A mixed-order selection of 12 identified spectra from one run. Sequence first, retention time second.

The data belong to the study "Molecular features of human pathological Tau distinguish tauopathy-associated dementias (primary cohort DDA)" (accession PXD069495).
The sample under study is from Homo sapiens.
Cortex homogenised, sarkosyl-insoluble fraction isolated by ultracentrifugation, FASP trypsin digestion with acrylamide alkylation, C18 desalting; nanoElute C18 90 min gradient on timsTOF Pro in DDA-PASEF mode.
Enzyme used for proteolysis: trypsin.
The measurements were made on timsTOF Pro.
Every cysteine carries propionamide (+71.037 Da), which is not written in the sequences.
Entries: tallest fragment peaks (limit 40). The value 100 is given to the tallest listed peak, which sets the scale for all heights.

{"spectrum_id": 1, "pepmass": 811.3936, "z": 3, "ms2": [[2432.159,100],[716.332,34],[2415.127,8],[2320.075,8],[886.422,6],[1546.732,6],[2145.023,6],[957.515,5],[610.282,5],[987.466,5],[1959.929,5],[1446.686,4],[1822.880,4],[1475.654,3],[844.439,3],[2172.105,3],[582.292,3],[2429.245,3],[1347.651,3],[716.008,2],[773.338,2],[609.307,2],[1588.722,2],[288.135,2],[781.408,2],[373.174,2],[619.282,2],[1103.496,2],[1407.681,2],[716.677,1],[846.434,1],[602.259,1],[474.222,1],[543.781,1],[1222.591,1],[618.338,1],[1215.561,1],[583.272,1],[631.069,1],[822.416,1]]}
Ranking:
* ICANHYITPMMELKPNAGSDR | firm
Peaks accounted for:
p	2432.159
y7	716.332
b7	886.422
y14	1546.732
y19	2145.023
y9	957.515
b5	610.282
b8	987.466
y17	1959.929
y16	1822.880
b12	1475.654
y8	844.439
b6	773.338
y11++	609.307
b13	1588.722
b2	288.135
y6	619.282
y6-NH3	602.259
y10++	543.781
b10	1215.561
tR = 54.7 min

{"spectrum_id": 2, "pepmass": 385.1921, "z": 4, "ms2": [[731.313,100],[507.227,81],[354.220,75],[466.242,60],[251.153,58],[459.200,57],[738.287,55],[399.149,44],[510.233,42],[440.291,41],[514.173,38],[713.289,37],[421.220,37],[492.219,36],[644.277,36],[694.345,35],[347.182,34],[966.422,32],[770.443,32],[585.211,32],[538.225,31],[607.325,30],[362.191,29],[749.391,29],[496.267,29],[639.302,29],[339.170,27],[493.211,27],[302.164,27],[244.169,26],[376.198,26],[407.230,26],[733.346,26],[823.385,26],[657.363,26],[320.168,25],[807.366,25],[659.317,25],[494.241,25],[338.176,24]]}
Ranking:
* SLHQVEISHCDAK | firm
Peaks accounted for:
y6	731.313
y4	507.227
b4	466.242
y6-H2O	713.289
y5	644.277
b6	694.345
b6-NH3++	339.170
b3-H2O	320.168
b3	338.176
tR = 17.0 min

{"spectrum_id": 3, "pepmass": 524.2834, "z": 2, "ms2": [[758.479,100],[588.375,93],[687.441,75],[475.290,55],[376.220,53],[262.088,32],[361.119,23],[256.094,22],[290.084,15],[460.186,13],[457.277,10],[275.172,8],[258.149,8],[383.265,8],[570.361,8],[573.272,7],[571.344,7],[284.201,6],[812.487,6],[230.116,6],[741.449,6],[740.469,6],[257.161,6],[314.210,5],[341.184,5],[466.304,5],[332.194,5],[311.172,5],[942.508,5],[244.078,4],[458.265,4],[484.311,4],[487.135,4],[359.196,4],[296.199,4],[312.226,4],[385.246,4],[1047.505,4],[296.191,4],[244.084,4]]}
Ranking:
* DCAVIVTQK | firm
Peaks accounted for:
y7	758.479
y5	588.375
y6	687.441
y4	475.290
y3	376.220
a2	262.088
b3	361.119
b2	290.084
b4	460.186
y4-H2O	457.277
y2	275.172
y2-NH3	258.149
int AVIV	383.265
y5-H2O	570.361
b5	573.272
y5-NH3	571.344
int TQ	230.116
y7-NH3	741.449
y7-H2O	740.469
y2-H2O	257.161
int IVT	314.210
y4-NH3	458.265
y3-NH3	359.196
int IVT-H2O	296.199
tR = 27.3 min

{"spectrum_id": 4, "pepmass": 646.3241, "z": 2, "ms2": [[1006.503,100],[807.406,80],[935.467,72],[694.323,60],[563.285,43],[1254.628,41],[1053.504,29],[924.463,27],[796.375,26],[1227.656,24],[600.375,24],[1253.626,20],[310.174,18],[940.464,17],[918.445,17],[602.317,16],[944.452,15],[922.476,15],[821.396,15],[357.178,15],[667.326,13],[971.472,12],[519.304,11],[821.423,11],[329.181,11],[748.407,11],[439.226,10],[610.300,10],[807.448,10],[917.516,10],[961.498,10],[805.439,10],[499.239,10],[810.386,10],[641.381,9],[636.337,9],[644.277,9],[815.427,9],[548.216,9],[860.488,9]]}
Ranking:
* DGLAQLMCELK | firm
Peaks accounted for:
y8	1006.503
y6	807.406
y7	935.467
y5	694.323
y4	563.285
y7-NH3	918.445
b4	357.178
int LMCE	548.216
Apparently also in the isolation window: LQSQLLSLEKEVEEYK/3 at m/z 646.02, with y2 310.174, b3 329.181, y5 667.326, y6 796.375, y7 924.463, y8 1053.504, y10 1253.626
tR = 82.1 min

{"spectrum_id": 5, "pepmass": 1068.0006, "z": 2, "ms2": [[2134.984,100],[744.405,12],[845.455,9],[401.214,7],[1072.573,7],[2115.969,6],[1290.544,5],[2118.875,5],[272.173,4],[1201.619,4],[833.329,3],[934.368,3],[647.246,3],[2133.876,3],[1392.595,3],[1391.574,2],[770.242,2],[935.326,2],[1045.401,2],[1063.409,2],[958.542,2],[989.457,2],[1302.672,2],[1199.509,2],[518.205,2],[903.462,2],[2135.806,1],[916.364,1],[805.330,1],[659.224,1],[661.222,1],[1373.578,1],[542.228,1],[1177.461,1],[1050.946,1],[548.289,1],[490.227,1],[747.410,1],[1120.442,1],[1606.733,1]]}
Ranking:
* TGQGCEWTEGGITPVFEPR | firm
Peaks accounted for:
p	2134.984
y6	744.405
y7	845.455
y3	401.214
y10	1072.573
b12	1290.544
y2	272.173
y11	1201.619
b7	833.329
b8	934.368
b6	647.246
b13	1391.574
b9-H2O	1045.401
b9	1063.409
y8	958.542
y12	1302.672
b5	518.205
b8-H2O	916.364
a7	805.330
b13-H2O	1373.578
b11	1177.461
y4	548.289
b10	1120.442
tR = 72.3 min

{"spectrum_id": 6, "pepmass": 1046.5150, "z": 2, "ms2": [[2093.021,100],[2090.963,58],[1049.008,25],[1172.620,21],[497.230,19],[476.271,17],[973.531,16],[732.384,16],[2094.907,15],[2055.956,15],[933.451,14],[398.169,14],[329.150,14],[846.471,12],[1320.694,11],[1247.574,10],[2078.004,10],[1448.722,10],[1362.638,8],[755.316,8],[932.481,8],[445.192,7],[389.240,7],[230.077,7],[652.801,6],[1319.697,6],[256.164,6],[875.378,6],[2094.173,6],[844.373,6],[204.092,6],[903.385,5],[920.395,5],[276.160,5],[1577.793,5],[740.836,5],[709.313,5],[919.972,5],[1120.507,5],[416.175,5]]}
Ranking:
* DNVSVEEFQAQINAASLEK | firm
Peaks accounted for:
y11	1172.620
b5-H2O	497.230
y4	476.271
y9	973.531
y7	732.384
b4-H2O	398.169
b3	329.150
b11	1247.574
y13	1448.722
b7-H2O	755.316
int SVEE	445.192
y3	389.240
b2	230.077
y12	1319.697
b8-NH3	903.385
b8	920.395
y2	276.160
y14	1577.793
b4	416.175
tR = 76.5 min

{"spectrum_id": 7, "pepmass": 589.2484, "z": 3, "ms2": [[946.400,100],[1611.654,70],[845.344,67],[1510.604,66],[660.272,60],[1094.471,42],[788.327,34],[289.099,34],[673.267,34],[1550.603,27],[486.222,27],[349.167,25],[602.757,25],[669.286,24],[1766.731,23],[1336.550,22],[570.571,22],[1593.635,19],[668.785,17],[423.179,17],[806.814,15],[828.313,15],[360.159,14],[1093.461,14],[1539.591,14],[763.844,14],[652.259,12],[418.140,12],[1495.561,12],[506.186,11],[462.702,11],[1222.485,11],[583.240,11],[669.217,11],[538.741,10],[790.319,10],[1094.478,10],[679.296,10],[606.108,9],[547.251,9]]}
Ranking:
* GPTCNEFTGQCHCR | firm
Peaks accounted for:
y7	946.400
y12	1611.654
y6	845.344
y11	1510.604
y4	660.272
y5	788.327
int CN	289.099
b6	673.267
y3	486.222
y2	349.167
y9-H2O++	602.757
y10++ M+1	669.286
y10	1336.550
y12-H2O	1593.635
y10++	668.785
y6++	423.179
y6-NH3	828.313
y8	1093.461
int CNE	418.140
y9	1222.485
p-H2O+++	583.240
tR = 21.4 min

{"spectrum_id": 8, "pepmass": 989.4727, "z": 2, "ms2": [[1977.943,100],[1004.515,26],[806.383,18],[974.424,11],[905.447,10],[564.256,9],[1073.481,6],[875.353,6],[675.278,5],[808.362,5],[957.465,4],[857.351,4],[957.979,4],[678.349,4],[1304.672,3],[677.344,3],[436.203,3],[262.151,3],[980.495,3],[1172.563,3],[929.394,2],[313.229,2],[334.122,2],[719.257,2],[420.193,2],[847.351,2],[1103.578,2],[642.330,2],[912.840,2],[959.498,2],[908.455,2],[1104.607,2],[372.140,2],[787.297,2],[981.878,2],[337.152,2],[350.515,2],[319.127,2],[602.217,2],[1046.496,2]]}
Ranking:
* VGM(ox)EGGQEAVVVELQCSR | firm
Peaks accounted for:
p	1977.943
y8	1004.515
y6	806.383
b10	974.424
y7	905.447
y4	564.256
b11	1073.481
b9	875.353
b7	675.278
b9-H2O	857.351
y5	677.344
y3	436.203
y2	262.151
b12	1172.563
y9	1103.578
b8-NH3	787.297
tR = 52.6 min

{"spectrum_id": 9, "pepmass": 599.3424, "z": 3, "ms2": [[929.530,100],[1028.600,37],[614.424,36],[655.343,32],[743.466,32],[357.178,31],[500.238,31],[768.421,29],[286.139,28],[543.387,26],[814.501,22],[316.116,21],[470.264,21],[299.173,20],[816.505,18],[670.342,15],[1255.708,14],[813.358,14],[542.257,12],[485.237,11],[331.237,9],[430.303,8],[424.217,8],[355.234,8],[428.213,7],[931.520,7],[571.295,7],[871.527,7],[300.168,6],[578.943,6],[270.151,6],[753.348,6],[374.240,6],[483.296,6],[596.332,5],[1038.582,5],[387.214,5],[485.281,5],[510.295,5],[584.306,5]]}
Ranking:
* DVAAIAGGLVDAEALVALK | firm
Peaks accounted for:
y9	929.530
y10	1028.600
y6	614.424
b8	655.343
y7	743.466
b4	357.178
b9	768.421
b3	286.139
y5	543.387
y8	814.501
int DAE	316.116
b5	470.264
int IAGG	299.173
y3	331.237
y4	430.303
int VAAI	355.234
tR = 99.5 min

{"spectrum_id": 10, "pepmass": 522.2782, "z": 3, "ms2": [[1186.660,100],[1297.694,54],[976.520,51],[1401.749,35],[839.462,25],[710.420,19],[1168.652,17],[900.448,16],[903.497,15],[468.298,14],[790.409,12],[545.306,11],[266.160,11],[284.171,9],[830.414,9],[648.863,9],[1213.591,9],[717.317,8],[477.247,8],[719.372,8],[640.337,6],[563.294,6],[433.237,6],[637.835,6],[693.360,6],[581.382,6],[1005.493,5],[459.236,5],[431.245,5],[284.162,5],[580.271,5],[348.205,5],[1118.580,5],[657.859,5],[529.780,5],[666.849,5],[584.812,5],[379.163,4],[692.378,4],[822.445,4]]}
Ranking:
* YSQPLHEEIALHK | firm
Peaks accounted for:
y10	1186.660
y11-NH3	1297.694
y8	976.520
y12	1401.749
y7	839.462
y6	710.420
y10-H2O	1168.652
y4	468.298
y9++	545.306
y2-H2O	266.160
y2	284.171
y11-H2O++	648.863
int PLHE	477.247
int PLHEEI	719.372
y5	581.382
int PLH	348.205
y11++	657.859
b3	379.163
y12-H2O++	692.378
tR = 33.5 min

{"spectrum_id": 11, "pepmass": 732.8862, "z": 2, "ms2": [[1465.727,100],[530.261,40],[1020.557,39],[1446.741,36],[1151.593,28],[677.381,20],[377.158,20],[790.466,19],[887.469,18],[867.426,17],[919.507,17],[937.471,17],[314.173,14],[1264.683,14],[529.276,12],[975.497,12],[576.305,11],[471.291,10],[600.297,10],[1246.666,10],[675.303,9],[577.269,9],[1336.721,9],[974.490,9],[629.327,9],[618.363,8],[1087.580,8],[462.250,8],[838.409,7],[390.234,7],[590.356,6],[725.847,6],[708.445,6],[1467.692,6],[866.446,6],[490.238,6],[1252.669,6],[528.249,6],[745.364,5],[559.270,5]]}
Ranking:
* EALMTELSTVKDK | firm
Peaks accounted for:
y9	1020.557
y10	1151.593
y6	677.381
y7	790.466
y8	919.507
b3	314.173
y11	1264.683
y10++	576.305
y4-H2O	471.291
y11-H2O	1246.666
b6	675.303
y3	390.234
y5	590.356
b5-H2O	528.249
tR = 47.2 min

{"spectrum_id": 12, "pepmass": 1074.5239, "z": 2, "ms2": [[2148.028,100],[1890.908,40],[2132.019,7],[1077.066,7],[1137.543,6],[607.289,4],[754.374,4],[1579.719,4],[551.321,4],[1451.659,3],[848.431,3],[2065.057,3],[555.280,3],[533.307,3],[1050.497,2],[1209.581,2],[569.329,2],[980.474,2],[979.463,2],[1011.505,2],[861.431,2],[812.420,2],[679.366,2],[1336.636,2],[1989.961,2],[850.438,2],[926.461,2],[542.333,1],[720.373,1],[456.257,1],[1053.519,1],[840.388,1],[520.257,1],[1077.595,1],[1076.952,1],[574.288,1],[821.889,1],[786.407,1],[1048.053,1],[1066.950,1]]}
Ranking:
* ASVPTIQDQASAMQLSQCAK | firm
Peaks accounted for:
y17	1890.908
y10	1137.543
y5	607.289
y14	1579.719
b6-H2O	551.321
y13	1451.659
y7	848.431
int PTIQD	555.280
y9	1050.497
b6	569.329
y8 M+1	980.474
y8	979.463
b10	1011.505
b8	812.420
b7-H2O	679.366
y12	1336.636
y18	1989.961
y6	720.373
y4	520.257
tR = 58.3 min